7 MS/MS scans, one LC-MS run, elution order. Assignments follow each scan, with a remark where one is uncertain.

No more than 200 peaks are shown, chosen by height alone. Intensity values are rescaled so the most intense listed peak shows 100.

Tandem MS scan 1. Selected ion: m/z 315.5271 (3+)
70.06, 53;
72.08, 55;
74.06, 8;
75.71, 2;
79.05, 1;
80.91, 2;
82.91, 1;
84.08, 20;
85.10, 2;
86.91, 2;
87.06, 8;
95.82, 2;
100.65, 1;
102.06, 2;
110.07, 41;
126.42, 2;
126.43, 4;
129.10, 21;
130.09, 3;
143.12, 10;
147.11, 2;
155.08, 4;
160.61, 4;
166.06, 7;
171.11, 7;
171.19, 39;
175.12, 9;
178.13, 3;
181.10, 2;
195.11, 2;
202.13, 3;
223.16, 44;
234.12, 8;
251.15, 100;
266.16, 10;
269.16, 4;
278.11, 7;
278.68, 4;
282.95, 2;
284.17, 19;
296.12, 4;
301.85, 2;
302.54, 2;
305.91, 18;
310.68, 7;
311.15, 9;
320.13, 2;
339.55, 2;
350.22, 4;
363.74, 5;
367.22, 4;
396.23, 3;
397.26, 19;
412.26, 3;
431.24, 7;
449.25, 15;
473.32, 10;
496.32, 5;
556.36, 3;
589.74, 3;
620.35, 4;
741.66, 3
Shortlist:
#1 HIPTVLHK (prob. 0.65)
Precursor neutral mass: 943.559 Da
Identified fragments:
| m/z | ion |
|---|---|
| 70.06 | immonium P |
| 72.08 | immonium V |
| 74.06 | y(1)(2+) |
| 84.08 | immonium K-NH3 |
| 110.07 | immonium H |
| 129.10 | y(1)-H2O |
| 130.09 | y(1)-NH3 |
| 147.11 | y(1) |
| 223.16 | a(2) |
| 251.15 | b(2) |
| 266.16 | y(2)-H2O |
| 284.17 | y(2) |
| 350.22 | int(VLH) |
| 397.26 | y(3) |
| 431.24 | b(4)-H2O |
| 449.25 | b(4) |
| 496.32 | y(4) |

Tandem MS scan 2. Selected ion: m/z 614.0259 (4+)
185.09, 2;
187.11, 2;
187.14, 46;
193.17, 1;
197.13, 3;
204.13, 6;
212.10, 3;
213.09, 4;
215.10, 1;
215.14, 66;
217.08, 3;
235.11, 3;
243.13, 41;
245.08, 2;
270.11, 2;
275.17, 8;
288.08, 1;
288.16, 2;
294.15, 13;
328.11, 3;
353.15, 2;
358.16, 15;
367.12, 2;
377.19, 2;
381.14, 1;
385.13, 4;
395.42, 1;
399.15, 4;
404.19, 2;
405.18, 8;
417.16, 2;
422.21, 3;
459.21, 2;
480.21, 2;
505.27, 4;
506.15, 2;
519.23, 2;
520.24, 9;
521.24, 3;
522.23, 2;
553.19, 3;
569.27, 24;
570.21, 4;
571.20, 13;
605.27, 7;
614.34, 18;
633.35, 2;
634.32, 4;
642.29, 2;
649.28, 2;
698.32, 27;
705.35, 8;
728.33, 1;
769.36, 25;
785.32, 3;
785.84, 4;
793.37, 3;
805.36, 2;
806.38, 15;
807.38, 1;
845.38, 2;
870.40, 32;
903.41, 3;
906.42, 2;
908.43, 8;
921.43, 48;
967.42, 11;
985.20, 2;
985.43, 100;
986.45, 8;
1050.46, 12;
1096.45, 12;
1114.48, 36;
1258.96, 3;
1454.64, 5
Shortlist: unidentified
Precursor neutral mass: 2452.074 Da

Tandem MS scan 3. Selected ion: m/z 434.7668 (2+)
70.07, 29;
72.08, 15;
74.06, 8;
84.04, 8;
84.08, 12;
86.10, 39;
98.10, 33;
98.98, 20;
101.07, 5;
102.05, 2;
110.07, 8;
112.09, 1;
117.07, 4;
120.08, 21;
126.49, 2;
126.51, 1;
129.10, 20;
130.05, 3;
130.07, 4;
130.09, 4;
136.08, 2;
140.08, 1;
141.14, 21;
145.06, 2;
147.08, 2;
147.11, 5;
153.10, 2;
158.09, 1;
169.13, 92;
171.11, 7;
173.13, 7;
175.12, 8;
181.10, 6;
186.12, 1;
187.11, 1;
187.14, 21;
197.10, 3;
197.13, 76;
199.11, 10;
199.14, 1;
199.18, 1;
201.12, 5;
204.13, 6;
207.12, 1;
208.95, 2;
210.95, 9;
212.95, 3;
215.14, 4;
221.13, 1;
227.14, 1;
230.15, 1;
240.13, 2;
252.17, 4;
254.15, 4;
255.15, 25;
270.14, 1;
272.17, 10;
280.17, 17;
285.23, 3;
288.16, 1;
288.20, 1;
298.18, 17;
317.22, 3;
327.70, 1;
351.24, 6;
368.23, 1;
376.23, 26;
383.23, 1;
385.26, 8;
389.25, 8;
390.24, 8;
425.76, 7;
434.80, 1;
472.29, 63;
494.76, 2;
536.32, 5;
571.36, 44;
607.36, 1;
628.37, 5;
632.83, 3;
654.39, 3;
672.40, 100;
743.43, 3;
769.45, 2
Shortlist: unknown
Precursor neutral mass: 867.519 Da

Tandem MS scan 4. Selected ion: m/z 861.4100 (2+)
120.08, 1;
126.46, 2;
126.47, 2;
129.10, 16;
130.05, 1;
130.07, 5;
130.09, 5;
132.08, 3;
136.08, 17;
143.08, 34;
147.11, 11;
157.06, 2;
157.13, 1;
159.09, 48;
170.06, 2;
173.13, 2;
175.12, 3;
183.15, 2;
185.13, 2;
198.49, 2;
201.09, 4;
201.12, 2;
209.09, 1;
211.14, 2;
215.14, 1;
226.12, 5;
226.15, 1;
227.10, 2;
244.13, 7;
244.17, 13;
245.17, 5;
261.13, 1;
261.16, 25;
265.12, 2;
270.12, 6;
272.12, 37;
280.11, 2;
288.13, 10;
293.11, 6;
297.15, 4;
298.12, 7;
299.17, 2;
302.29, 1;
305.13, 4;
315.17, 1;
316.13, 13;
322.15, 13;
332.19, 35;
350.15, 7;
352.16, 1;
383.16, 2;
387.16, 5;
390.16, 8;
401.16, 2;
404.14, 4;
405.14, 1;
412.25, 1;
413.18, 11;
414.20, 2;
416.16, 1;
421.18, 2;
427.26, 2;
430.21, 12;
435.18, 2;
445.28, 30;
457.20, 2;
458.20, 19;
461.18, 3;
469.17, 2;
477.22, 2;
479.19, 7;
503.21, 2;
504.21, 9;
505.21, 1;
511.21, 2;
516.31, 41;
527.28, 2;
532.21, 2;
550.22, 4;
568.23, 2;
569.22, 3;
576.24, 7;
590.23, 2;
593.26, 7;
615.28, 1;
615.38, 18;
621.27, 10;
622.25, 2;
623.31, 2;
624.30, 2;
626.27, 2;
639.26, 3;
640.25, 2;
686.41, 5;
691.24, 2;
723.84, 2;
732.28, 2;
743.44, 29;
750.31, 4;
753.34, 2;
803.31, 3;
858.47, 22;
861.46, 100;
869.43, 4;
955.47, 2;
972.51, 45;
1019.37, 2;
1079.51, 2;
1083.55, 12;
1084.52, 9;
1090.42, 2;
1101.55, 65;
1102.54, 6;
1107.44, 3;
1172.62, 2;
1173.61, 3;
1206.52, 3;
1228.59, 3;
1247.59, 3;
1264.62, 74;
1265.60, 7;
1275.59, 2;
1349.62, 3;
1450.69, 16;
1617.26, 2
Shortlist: unassigned
Precursor neutral mass: 1720.805 Da

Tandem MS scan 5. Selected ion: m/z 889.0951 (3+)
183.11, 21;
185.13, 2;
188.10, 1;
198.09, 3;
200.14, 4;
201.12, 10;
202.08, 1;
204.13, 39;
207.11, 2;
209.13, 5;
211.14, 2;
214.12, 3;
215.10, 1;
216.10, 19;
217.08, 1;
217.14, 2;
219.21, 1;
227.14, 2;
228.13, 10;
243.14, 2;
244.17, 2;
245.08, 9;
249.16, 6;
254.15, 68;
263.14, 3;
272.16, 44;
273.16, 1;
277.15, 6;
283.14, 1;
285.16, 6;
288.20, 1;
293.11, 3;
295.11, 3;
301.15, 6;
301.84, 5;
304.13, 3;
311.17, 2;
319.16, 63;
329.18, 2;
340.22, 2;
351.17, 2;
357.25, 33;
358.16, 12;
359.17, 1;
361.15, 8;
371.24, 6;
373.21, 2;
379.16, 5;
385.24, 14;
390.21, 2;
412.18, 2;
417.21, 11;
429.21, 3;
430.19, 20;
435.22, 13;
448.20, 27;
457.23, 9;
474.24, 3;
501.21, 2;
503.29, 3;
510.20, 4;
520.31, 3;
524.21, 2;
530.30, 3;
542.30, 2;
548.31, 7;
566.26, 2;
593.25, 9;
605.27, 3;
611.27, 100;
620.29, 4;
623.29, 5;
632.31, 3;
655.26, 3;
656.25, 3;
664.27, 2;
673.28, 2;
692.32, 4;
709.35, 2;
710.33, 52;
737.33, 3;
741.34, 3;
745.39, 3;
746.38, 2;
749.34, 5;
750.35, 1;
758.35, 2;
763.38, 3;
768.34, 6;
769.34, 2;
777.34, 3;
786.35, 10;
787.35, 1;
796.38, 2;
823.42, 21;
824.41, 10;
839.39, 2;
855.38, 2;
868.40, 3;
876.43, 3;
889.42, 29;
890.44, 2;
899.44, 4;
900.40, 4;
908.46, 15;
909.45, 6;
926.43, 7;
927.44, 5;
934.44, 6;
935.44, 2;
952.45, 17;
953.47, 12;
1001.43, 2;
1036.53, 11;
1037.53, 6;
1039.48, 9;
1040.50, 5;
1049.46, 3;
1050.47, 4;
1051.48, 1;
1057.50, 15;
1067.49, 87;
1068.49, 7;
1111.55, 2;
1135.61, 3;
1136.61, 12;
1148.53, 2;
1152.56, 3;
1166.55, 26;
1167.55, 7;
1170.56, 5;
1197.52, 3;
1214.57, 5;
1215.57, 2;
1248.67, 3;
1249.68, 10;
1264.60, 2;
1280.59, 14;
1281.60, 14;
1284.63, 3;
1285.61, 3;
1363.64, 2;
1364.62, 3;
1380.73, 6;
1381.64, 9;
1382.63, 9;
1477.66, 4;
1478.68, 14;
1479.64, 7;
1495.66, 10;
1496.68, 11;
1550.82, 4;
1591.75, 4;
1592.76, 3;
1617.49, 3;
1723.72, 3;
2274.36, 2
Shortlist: no peptide assigned
Precursor neutral mass: 2664.263 Da

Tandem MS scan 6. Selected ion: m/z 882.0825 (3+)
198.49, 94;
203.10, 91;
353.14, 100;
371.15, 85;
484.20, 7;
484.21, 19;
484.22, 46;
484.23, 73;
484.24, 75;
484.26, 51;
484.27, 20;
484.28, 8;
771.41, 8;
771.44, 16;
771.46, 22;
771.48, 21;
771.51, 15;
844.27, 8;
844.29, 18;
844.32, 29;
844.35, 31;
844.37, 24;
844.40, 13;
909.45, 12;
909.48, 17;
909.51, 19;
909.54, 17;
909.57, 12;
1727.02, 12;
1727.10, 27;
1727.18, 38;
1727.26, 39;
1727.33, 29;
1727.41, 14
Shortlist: unknown
Precursor neutral mass: 2643.226 Da

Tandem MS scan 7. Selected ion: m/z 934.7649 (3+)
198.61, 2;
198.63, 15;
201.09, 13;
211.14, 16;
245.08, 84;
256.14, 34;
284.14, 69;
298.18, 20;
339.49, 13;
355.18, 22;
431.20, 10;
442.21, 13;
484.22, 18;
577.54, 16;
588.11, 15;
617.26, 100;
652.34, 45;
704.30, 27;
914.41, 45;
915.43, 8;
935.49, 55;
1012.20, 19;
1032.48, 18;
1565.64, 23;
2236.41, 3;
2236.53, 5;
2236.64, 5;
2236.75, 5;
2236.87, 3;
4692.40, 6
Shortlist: none found
Precursor neutral mass: 2801.273 Da

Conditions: Sample source (organism): Sordaria macrospora. Protein digestion was performed with trypsin.